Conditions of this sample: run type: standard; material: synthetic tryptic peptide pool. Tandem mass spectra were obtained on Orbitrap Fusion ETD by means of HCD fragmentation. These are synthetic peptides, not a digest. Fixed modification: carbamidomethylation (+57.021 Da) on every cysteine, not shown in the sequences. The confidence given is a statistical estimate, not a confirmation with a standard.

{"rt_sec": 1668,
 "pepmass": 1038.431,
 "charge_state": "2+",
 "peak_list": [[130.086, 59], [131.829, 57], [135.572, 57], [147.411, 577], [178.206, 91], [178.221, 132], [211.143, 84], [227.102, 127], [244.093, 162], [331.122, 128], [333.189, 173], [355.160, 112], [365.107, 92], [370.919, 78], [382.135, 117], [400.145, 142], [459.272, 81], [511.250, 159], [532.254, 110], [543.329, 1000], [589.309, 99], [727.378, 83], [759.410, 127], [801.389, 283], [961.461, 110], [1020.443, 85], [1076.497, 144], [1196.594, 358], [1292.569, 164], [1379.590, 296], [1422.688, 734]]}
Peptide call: SSSSSSSSSSEDSDSEPLWK (highly likely)
Modified residues: none | Chemical formula: C82H126N22O41 | Matched intensity: 39% | Backbone bonds with an ion: 7 of 19 | Termini: one end was not made by the enzyme | Order taken from the database: S10-E11, S13-D14, S15-E16, P17-L18, W19-K20
Peak labels: 333.189 -> y(2) | 543.329 -> y(4) | 759.410 -> y(6) | 961.461 -> y(8) | 1076.497 -> y(9) | 1292.569 -> y(11) | 1379.590 -> y(12) | 130.086 -> y(1)-NH3 | 244.093 -> b(3)-H2O | 331.122 -> b(4)-H2O